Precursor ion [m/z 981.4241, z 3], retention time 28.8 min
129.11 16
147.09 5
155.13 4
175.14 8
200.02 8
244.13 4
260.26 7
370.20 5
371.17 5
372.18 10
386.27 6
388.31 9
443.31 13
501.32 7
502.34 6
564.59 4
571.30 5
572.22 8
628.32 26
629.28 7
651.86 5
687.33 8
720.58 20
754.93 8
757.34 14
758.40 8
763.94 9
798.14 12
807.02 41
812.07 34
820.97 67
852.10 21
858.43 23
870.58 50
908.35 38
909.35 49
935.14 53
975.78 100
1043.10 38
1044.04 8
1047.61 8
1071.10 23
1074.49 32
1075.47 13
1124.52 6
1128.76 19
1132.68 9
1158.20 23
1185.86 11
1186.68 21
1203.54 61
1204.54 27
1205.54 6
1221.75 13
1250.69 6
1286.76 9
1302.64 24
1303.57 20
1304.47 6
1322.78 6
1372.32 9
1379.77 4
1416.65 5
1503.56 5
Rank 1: AGAGDEADDERSELSHVETDTEGGAGPGGR
Probability correct: 99%
Lower-ranked matches: none
Mods: none
Chemical formula: C115H180N38O53
Precursor error: -1.8 ppm
Cleavages seen: 19 of 29
Protein: Rho GTPase-activating protein 23 (Arhgap23, Q69ZH9)
Species: Mus musculus
Precursor neutral mass: 2941.250 Da
Order not fixed by the main ion series: A1-G2, G4-D5, E10-L14, T19-D20, G24-A25, P27-G29
Identified fragments:
- b2, 129.11
- y1, 175.14
- b3, 200.02
- b5, 372.18
- y4, 386.27
- y5, 443.31
- b6, 501.32
- y7, 571.30
- b7, 572.22
- y8, 628.32
- y8 M+1, 629.28
- y14²⁺, 651.86
- b8, 687.33
- y15²⁺, 720.58
- y16-H2O²⁺, 754.93
- y9, 757.34
- y9 M+1, 758.40
- y16²⁺, 763.94
- b16-H2O²⁺ or y17-NH3²⁺, 812.07
- y10, 858.43
- b17²⁺, 870.58
- b18²⁺, 935.14
- p-H2O³⁺, 975.78
- b20²⁺, 1043.10
- y21²⁺, 1071.10
- y12, 1074.49
- y12 M+1, 1075.47
- y22²⁺, 1128.76
- b22²⁺, 1158.20
- b23²⁺, 1186.68
- y13, 1203.54
- y13 M+1, 1204.54
- y24²⁺, 1221.75
- b25²⁺, 1250.69
- y14, 1302.64
- y27²⁺, 1372.32
- b14, 1416.65
- b15, 1503.56

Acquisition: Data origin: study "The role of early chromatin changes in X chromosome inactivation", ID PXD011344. The biological source of the sample is Mus musculus. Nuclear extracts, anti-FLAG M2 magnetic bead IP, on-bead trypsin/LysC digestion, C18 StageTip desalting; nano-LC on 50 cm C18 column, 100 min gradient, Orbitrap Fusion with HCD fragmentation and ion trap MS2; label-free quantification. Sample details: strain: TX1072 female embryonic stem cell line or derived clone; material: embryonic stem cell nuclear extract; extract: anti-FLAG immunoprecipitation, on-bead digest. Digestion was done with trypsin. Run on Orbitrap Fusion, fragmented with HCD. Fragment masses are of low resolution, good to about 0.5 m/z.